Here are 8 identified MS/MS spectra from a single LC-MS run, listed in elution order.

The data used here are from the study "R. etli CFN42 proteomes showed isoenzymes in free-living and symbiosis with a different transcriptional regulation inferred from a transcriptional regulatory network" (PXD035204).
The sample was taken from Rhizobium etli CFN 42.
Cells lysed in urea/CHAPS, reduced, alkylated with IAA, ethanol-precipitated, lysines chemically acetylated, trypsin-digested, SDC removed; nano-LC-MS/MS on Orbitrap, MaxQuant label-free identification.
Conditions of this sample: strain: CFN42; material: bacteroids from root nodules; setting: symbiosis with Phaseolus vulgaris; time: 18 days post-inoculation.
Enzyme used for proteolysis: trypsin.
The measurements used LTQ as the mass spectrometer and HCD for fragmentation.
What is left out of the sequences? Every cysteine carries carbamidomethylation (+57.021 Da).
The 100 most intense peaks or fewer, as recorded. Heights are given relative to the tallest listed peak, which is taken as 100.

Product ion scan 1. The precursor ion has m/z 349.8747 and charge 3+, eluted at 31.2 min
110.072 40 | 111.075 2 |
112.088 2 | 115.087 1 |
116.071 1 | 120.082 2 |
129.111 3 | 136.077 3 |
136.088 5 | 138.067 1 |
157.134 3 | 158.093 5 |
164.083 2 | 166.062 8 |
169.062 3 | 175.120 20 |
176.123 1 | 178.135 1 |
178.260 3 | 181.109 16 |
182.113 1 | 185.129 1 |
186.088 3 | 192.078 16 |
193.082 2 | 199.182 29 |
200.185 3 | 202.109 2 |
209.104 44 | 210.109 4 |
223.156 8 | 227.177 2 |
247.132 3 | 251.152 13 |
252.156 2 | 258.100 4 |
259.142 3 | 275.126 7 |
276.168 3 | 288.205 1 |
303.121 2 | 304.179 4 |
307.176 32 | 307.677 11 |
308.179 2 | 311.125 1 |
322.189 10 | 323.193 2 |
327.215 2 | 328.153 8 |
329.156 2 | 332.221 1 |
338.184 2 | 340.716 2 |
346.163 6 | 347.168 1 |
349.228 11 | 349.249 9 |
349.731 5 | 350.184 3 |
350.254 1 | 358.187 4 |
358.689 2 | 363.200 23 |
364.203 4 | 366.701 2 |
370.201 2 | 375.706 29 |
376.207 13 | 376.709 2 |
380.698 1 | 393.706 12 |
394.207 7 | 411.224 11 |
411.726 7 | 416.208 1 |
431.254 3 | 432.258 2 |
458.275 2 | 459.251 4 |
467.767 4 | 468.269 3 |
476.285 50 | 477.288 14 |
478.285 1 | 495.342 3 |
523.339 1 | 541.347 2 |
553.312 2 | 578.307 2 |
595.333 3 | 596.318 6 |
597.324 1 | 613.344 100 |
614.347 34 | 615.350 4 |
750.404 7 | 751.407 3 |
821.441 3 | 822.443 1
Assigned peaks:
175.120  y1
276.168  y2
363.200  y3
476.285  y4
613.344  y5
307.176  y5++
750.404  y6
375.706  y6++
821.441  y7
411.224  y7++
467.767  y8++
227.177  b2
158.093  y1-NH3
259.142  y2-NH3
458.275  y4-H2O
595.333  y5-H2O
596.318  y5-NH3
366.701  y6-H2O++
199.182  a2
157.134  int(IA-CO)
181.109  int(AH-CO)
185.129  int(IA)
209.104  int(AH)
223.156  int(HL-CO)
247.132  int(HH-CO)
251.152  int(HL)
275.126  int(HH)
322.189  int(IAH)
338.184  int(HLS)
346.163  int(AHH)
459.251  int(IAHH)
110.072  H immonium
112.088  R-NH3 immonium
111.075  H immonium M+1
176.123  y1 M+1
182.113  int(AH-CO) M+1
200.185  a2 M+1
210.109  int(AH) M+1
252.156  int(HL) M+1
307.677  y5++ M+1
308.179  y5++ M+2
323.193  int(IAH) M+1
347.168  int(AHH) M+1
364.203  y3 M+1
376.207  y6++ M+1
376.709  y6++ M+2
411.726  y7++ M+1
468.269  y8++ M+1
477.288  y4 M+1
597.324  y5-NH3 M+1
614.347  y5 M+1
615.350  y5 M+2
751.407  y6 M+1
822.443  y7 M+1
Possible sequences:
* LIAHHLSTR, probability 99%
Precursor mass error: +3.6 ppm; Share of listed intensity explained: 79%; Source protein: Ribonuclease R (rnr, Q2K9Q0); Species: Rhizobium etli; Measured neutral mass: 1046.602 Da; Residues the ladder does not order: none

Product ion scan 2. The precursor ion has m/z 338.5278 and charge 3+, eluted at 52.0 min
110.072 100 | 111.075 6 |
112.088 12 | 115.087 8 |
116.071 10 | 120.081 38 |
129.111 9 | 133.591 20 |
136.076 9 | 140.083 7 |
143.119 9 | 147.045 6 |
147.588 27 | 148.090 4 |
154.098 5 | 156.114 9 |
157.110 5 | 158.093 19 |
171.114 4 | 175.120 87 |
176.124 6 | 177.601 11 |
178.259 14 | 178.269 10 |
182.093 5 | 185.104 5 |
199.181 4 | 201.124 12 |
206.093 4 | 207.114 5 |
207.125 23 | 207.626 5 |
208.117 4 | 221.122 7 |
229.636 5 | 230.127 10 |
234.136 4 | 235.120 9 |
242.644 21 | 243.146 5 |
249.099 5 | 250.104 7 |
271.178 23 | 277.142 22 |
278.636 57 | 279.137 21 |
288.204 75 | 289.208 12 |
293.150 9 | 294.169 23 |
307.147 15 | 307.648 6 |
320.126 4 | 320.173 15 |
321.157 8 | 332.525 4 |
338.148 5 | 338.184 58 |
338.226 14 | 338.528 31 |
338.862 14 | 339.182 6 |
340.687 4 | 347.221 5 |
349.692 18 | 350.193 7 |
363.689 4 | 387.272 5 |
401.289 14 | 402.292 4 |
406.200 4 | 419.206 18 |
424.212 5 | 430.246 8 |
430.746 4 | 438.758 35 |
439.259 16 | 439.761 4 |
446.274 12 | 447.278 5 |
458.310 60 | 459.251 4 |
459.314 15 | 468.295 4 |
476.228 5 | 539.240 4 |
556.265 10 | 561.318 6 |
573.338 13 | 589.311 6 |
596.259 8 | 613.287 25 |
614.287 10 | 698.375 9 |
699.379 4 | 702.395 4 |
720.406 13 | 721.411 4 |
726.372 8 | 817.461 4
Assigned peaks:
175.120  y1
288.204  y2
401.289  y3
458.310  y4
573.338  y5
720.406  y6
438.758  y7++
294.169  b2
147.588  b2++
221.122  b3++
556.265  b4
278.636  b4++
613.287  b5
307.147  b5++
726.372  b6
363.689  b6++
157.110  y1-H2O
158.093  y1-NH3
271.178  y2-NH3
702.395  y6-H2O
430.246  y7-NH3++
277.142  b2-NH3
424.212  b3-NH3
539.240  b4-NH3
596.259  b5-NH3
698.375  a6
332.525  p-H2O+++
338.528  p+++
143.119  int(GL-CO)
171.114  int(GL)
320.126  int(FDG)
419.206  int(RFD)
476.228  int(RFDG)
110.072  H immonium
112.088  R-NH3 immonium
120.081  F immonium
111.075  H immonium M+1
148.090  b2++ M+1
176.124  y1 M+1
279.137  b4++ M+1
289.208  y2 M+1
307.648  b5++ M+1
338.862  p+++ M+1
402.292  y3 M+1
430.746  y7-NH3++ M+1
439.259  y7++ M+1
439.761  y7++ M+2
459.314  y4 M+1
614.287  b5 M+1
699.379  a6 M+1
721.411  y6 M+1
Possible sequences:
* HRFDGLLR, probability 99%
Precursor mass error: +4.8 ppm; Share of listed intensity explained: 67%; Source protein: L-seryl-tRNA(Ser) selenium transferase protein (selA, Q2K0Y3); Species: Rhizobium etli; Measured neutral mass: 1012.562 Da; Residues the ladder does not order: none

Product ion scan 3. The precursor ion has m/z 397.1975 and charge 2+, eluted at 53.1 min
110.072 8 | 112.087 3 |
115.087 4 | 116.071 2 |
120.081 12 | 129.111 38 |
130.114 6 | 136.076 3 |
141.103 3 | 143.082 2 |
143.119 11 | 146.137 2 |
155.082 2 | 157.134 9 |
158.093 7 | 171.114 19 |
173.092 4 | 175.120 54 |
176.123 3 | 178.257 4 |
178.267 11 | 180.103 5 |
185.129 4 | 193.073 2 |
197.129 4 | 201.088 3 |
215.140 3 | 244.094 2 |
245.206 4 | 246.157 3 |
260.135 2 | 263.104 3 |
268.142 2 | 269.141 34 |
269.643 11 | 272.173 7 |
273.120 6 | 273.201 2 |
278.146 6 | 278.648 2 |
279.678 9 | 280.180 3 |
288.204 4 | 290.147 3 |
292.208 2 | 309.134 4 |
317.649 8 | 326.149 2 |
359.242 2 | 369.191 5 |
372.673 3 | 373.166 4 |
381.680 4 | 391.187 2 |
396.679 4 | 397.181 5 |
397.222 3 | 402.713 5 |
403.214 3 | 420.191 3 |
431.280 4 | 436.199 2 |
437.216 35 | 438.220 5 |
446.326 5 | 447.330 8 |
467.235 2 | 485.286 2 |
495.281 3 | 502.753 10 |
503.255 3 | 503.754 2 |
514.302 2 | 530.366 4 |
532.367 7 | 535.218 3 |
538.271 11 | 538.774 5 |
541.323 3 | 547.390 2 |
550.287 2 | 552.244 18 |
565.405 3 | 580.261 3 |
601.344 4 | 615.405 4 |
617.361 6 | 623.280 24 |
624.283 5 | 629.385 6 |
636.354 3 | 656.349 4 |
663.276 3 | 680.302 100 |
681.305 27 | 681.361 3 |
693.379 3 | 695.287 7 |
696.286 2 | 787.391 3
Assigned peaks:
175.120  y1
290.147  y2
437.216  y3
552.244  y4
623.280  y5
680.302  y6
171.114  b2
158.093  y1-NH3
273.120  y2-NH3
420.191  y3-NH3
535.218  y4-NH3
663.276  y6-NH3
143.119  a2
244.094  int(GAD)
263.104  int(DF)
112.087  R-NH3 immonium
120.081  F immonium
176.123  y1 M+1
438.220  y3 M+1
624.283  y5 M+1
681.305  y6 M+1
Possible sequences:
* LGADFDR, probability 99%
Precursor mass error: +4.8 ppm; Share of listed intensity explained: 47%; Source protein: Hypothetical conserved protein (RHE_CH00075, Q2KE35); Species: Rhizobium etli; Measured neutral mass: 792.380 Da; Residues the ladder does not order: none

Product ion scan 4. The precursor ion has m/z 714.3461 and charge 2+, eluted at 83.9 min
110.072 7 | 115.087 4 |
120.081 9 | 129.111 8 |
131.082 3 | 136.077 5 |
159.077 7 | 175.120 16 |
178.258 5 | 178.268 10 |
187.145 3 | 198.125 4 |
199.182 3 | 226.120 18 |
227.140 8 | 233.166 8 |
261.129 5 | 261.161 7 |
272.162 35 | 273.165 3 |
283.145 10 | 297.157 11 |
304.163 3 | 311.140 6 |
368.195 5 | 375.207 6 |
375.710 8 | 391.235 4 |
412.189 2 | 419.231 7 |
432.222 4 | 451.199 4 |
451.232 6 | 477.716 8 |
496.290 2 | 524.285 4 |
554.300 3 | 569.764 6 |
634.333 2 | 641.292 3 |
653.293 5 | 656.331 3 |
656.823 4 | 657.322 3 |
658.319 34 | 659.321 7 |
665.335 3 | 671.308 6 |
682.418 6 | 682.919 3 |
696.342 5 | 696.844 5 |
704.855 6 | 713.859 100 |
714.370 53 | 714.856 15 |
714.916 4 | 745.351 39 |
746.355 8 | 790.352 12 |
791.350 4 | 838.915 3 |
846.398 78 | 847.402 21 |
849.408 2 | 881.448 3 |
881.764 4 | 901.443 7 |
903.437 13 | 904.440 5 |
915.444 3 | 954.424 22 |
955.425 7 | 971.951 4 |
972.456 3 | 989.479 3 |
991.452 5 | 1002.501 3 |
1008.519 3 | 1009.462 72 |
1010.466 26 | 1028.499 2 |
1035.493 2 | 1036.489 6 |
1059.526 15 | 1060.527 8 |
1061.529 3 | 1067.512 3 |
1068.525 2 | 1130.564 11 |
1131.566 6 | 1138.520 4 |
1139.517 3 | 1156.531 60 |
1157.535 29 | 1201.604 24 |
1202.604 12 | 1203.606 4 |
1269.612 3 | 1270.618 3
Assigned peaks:
175.120  y1
304.163  y2
432.222  y3
658.319  y5
745.351  y6
846.398  y7
1009.462  y8
1156.531  y9
1269.612  y10
159.077  b2
272.162  b3
419.231  b4
641.292  y5-NH3
991.452  y8-H2O
1138.520  y9-H2O
569.764  y9-H2O++
665.335  b6-H2O
131.082  a2
391.235  a4
233.166  int(IF-CO)
261.161  int(IF)
283.145  int(FY-CO)
311.140  int(FY)
412.189  int(FYT)
120.081  F immonium
136.077  Y immonium
273.165  b3 M+1
659.321  y5 M+1
746.355  y6 M+1
847.402  y7 M+1
1010.466  y8 M+1
1139.517  y9-H2O M+1
1157.535  y9 M+1
1270.618  y10 M+1
Possible sequences:
* SAIFYTSPEQER, probability 99%
Precursor mass error: +3.4 ppm; Share of listed intensity explained: 49%; Source protein: Peptide methionine sulfoxide reductase MsrA (msrAb, Q2K237); Species: Rhizobium etli; Measured neutral mass: 1426.678 Da; Residues the ladder does not order: S1-A2, P8-E9

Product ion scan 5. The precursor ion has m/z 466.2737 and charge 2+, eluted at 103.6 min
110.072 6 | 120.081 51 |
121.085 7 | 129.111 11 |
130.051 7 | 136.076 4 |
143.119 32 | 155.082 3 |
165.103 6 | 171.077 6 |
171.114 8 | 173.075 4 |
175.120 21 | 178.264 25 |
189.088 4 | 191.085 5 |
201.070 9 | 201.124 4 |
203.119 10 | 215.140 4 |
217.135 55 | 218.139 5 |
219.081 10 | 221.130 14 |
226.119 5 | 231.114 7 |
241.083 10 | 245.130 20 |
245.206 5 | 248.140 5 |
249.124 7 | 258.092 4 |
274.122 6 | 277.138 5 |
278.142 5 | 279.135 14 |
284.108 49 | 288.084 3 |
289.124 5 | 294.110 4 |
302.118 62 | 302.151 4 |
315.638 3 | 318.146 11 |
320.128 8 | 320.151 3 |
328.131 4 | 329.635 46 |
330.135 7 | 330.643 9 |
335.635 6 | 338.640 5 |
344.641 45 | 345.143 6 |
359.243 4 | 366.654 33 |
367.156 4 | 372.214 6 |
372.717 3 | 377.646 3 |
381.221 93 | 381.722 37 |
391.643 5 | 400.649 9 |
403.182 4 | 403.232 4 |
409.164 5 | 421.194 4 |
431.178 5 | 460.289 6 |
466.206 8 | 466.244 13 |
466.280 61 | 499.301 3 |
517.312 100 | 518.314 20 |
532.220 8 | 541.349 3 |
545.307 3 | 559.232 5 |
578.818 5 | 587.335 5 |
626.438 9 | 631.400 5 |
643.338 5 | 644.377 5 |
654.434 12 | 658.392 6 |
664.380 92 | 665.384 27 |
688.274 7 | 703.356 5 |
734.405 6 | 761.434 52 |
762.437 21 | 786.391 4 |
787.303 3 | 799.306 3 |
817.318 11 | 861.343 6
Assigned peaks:
175.120  y1
359.243  y3
460.289  y4
517.312  y5
664.380  y6
761.434  y7
381.221  y7++
171.114  b2
499.301  y5-H2O
372.214  y7-H2O++
143.119  a2
302.151  int(PFG)
120.081  F immonium
121.085  F immonium M+1
372.717  y7-H2O++ M+1
381.722  y7++ M+1
518.314  y5 M+1
665.384  y6 M+1
762.437  y7 M+1
Possible sequences:
* GLPFGTAIR, probability 99%
Precursor mass error: +4.4 ppm; Share of listed intensity explained: 41%; Source protein: Hypothetical conserved membrane protein (RHE_CH04106, Q2K2T7); Species: Rhizobium etli; Measured neutral mass: 930.533 Da; Residues the ladder does not order: G1-L2, A7-I8

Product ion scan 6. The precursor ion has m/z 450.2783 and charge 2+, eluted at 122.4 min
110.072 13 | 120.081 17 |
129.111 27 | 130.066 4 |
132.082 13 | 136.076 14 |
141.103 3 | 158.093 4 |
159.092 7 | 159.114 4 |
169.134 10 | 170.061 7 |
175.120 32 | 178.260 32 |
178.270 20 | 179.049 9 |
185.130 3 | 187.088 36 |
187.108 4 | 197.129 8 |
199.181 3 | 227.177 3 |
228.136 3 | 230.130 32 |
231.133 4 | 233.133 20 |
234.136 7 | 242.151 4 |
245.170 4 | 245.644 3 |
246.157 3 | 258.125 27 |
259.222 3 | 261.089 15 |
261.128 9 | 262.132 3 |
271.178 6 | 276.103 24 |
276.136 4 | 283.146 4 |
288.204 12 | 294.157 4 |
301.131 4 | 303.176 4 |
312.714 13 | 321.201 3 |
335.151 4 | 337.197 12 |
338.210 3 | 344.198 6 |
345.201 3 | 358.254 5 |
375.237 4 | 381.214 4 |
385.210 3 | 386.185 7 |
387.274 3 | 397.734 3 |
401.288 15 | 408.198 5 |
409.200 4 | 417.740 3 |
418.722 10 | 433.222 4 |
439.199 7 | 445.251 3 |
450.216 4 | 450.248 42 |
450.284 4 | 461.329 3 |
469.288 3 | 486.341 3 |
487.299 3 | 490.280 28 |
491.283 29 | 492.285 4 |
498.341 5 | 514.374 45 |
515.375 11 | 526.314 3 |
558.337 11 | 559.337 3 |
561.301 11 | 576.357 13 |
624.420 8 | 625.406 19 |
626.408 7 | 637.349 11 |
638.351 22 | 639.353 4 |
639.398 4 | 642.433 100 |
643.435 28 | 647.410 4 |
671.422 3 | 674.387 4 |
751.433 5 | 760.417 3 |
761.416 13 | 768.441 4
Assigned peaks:
175.120  y1
288.204  y2
401.288  y3
514.374  y4
642.433  y5
258.125  b2
386.185  b3
158.093  y1-NH3
271.178  y2-NH3
625.406  y5-NH3
230.130  a2
159.092  W immonium
231.133  a2 M+1
515.375  y4 M+1
626.408  y5-NH3 M+1
643.435  y5 M+1
Possible sequences:
* AWQLILR, probability 99%
Precursor mass error: +3.5 ppm; Share of listed intensity explained: 33%; Source protein: Probable aspartate aminotransferase protein (RHE_PB00131, Q2K256); Species: Rhizobium etli; Measured neutral mass: 898.542 Da; Residues the ladder does not order: A1-W2

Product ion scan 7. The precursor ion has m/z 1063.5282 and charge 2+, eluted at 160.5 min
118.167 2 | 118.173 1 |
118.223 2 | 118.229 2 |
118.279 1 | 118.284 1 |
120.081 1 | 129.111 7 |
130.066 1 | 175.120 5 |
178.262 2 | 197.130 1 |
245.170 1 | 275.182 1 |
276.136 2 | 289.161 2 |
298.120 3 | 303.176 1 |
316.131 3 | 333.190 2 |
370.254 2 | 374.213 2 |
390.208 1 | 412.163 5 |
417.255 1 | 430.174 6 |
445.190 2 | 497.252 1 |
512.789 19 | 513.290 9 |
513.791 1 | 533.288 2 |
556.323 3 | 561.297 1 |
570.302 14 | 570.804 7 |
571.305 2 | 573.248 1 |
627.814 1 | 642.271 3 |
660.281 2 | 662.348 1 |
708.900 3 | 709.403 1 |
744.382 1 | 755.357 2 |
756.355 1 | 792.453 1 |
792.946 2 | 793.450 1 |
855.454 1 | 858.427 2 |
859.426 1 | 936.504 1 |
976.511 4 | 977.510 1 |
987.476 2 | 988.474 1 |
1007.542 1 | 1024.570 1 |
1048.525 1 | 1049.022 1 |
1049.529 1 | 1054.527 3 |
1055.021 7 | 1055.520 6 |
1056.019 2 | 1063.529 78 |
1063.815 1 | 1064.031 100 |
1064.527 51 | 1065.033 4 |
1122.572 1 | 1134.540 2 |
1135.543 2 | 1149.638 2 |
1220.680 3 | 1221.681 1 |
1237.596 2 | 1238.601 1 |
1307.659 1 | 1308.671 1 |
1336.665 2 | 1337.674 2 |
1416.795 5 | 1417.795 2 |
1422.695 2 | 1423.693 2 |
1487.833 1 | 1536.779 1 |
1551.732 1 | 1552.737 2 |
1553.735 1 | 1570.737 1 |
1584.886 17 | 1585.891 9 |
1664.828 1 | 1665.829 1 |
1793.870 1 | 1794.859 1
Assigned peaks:
175.120  y1
289.161  y2
556.323  y5
1024.570  y10
512.789  y10++
570.302  y11++
627.814  y12++
298.120  b2
445.190  b3
573.248  b4
660.281  b5
1570.737  b14
792.453  y7-NH3
936.504  y9-NH3
1007.542  y10-NH3
1122.572  y11-NH3
561.297  y11-H2O++
1237.596  y12-NH3
1336.665  y13-NH3
1536.779  y15-NH3
642.271  b5-H2O
755.357  b6-H2O
1552.737  b14-H2O
1054.527  p-H2O++
1055.021  p-NH3++
1063.529  p++
197.130  int(PV)
276.136  int(FQ)
120.081  F immonium
513.290  y10++ M+1
513.791  y10++ M+2
570.804  y11++ M+1
571.305  y11++ M+2
756.355  b6-H2O M+1
1055.520  p-NH3++ M+1
1056.019  p-NH3++ M+2
1064.031  p++ M+1
1064.527  p++ M+2
1065.033  p++ M+3
1238.601  y12-NH3 M+1
1337.674  y13-NH3 M+1
1553.735  b14-H2O M+1
Possible sequences:
* [-17.0265]-QWFQSIVDDAGSPRPVANR, probability 99%
Precursor mass error: +3.6 ppm; Share of listed intensity explained: 73%; Source protein: Ancillary SecYEG translocon subunit (RHE_CH03109, Q2K5L1); Species: Rhizobium etli; Measured neutral mass: 2125.042 Da; Residues the ladder does not order: Q1-W2, I6-V7, A10-R14, P15-A17

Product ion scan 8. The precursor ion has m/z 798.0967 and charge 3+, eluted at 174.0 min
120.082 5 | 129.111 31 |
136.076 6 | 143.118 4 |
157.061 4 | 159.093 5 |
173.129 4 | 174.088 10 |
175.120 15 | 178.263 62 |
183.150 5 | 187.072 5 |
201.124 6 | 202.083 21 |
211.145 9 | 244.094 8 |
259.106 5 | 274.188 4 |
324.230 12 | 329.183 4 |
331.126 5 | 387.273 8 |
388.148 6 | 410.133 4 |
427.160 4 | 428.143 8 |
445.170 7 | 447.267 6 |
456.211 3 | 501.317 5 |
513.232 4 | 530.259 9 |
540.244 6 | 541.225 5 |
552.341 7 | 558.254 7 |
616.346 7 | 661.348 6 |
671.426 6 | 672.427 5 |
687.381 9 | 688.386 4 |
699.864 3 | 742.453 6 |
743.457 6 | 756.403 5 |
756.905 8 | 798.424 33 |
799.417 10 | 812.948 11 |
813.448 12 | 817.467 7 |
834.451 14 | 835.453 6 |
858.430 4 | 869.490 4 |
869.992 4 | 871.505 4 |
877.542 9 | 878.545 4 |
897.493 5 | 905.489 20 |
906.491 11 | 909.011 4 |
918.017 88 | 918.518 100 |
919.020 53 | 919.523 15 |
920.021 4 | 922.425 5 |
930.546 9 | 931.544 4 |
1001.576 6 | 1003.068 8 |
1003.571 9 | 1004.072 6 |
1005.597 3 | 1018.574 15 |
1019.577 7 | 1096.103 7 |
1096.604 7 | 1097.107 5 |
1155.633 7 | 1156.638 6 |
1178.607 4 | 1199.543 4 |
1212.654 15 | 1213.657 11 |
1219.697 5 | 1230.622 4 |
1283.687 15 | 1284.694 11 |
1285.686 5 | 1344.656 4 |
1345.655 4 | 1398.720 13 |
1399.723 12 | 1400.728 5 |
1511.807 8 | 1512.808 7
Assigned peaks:
175.120  y1
387.273  y3
616.346  y6
687.381  y7
834.451  y8
905.489  y9
1018.574  y10
1155.633  y11
1212.654  y12
1283.687  y13
1398.720  y14
699.864  y14++
1511.807  y15
756.403  y15++
812.948  y16++
869.490  y17++
918.017  y18++
1003.068  y20++
1096.103  y22++
202.083  b2
259.106  b3
388.148  b4
445.170  b5
558.254  b6
909.011  y18-H2O++
427.160  b5-H2O
428.143  b5-NH3
540.244  b6-H2O
541.225  b6-NH3
174.088  a2
530.259  a6
183.150  int(IP-CO)
187.072  int(GE)
211.145  int(IP)
244.094  int(GEG)
324.230  int(IPL)
331.126  int(SGEG)
552.341  int(PLLLD)
120.082  F immonium
688.386  y7 M+1
756.905  y15++ M+1
813.448  y16++ M+1
835.453  y8 M+1
869.992  y17++ M+1
906.491  y9 M+1
918.518  y18++ M+1
919.020  y18++ M+2
919.523  y18++ M+3
1003.571  y20++ M+1
1004.072  y20++ M+2
1019.577  y10 M+1
1096.604  y22++ M+1
1097.107  y22++ M+2
1156.638  y11 M+1
1213.657  y12 M+1
1284.694  y13 M+1
1285.686  y13 M+2
1399.723  y14 M+1
1400.728  y14 M+2
1512.808  y15 M+1
Possible sequences:
* NSGEGIPLLLDAGHLAFAGGDVLR, probability 99%
Precursor mass error: +5.7 ppm; Share of listed intensity explained: 70%; Source protein: Myo-inositol catabolism protein (iolE, Q2KAJ0); Species: Rhizobium etli; Measured neutral mass: 2391.268 Da; Residues the ladder does not order: N1-S2, G19-D21, V22-L23